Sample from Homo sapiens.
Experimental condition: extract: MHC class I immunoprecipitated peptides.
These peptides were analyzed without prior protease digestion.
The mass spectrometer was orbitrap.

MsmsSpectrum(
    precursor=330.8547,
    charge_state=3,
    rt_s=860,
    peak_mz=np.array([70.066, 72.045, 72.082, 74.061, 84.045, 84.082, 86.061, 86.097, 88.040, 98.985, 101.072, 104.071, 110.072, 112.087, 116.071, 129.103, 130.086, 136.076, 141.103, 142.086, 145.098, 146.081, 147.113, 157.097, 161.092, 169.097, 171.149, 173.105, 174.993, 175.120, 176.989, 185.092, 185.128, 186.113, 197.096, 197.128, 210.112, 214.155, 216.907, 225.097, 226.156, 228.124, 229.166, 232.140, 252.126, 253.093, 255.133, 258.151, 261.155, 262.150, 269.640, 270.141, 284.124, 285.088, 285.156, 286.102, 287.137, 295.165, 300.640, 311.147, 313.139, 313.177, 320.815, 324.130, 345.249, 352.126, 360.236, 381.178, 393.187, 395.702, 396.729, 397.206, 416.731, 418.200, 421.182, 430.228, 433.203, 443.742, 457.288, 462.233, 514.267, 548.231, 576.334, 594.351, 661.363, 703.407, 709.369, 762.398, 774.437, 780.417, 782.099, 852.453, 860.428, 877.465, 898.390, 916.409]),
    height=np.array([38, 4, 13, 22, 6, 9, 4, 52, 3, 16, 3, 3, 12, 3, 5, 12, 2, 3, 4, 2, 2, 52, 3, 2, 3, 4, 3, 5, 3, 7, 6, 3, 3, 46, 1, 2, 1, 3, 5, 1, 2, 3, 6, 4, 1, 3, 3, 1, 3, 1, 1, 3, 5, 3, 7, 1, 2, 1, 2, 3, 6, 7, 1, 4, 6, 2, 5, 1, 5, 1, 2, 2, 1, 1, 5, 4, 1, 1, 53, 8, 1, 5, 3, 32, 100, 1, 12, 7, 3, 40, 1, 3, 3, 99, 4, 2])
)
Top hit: LPADHPKGR - 0.99
Modifications: none
Molecular formula: C43H71N15O12
Monoisotopic mass: 989.5407 Da
Mass error: +1.6 ppm
Intensity explained: 48%
Bonds covered: 8 of 8
Neutral mass: 989.542 Da
Labelled peaks: {"70.066": "imm P", "84.082": "imm K-17", "86.097": "imm L/I", "88.040": "imm D", "110.072": "imm H", "112.087": "imm R-17", "141.103": "int. PA-28", "169.097": "int. PA", "175.120": "y1", "225.097": "int. DH-28", "226.156": "int. PK", "232.140": "y2", "253.093": "int. DH", "284.124": "int. PAD", "324.130": "int. ADH", "360.236": "y3", "397.206": "b4", "421.182": "int. PADH", "430.228": "y8-18^2", "457.288": "y4", "594.351": "y5", "709.369": "y6", "762.398": "y7-18", "780.417": "y7", "860.428": "y8-17", "877.465": "y8"}